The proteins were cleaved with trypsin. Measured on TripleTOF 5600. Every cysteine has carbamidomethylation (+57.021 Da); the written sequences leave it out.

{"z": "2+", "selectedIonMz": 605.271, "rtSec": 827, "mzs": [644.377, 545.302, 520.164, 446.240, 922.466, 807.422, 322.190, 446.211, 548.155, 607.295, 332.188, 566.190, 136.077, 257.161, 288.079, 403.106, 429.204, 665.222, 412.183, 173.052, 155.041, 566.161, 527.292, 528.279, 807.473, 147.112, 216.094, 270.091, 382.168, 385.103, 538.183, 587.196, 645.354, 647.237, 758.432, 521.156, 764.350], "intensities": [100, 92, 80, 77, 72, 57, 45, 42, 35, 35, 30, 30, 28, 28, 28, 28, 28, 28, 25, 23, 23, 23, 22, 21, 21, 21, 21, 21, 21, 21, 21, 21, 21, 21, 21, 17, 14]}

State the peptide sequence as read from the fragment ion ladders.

Precursor m/z 605.271 at 2+ works out to 1208.527 Da neutral mass.

Series: y; read from: C-terminus; start: water plus a proton (19.018):
y1 147.112: +128.094 = K
y3 332.188: +185.076 = maybe A + N, or G + Q; order not shown
y4 446.240: +114.052 = N
y5 545.302: +99.062 = V
y6 644.377: +99.075 = V
y7 807.422: +163.045 = Y
y8 922.466: +115.044 = D
Subtract the last y ion from the whole peptide (MH+): 287.07 = residues not identified by this step

From the N-terminus, the b series, with one proton (1.007) as its origin:
b2 173.052: +172.045 = maybe D + G; order not shown
b3 288.079: +115.027 = D
b4 403.106: +115.027 = D
b5 566.161: +163.055 = Y

These singly charged ions give only part of the sequence: {172.045}DDYVVN{185.076}K.

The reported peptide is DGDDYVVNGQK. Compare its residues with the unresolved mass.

172.045: DG, 172.048 by calculation
185.076: GQ, 185.080 by calculation
Whole peptide: calculated 1208.531 Da, measured 1208.527.

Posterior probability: 99%
Marked peaks:
m/z 136.077: immonium Y
m/z 147.112: y1
m/z 155.041: b2-H2O
m/z 173.052: b2
m/z 257.161: y2-H2O
m/z 288.079: b3
m/z 332.188: y3
m/z 385.103: b4-H2O
m/z 403.106: b4
m/z 429.204: y4-NH3
m/z 446.240: y4
m/z 528.279: y5-NH3
m/z 545.302: y5
m/z 548.155: b5-H2O
m/z 566.161: b5
m/z 644.377: y6
m/z 647.237: b6-H2O
m/z 807.422: y7
m/z 922.466: y8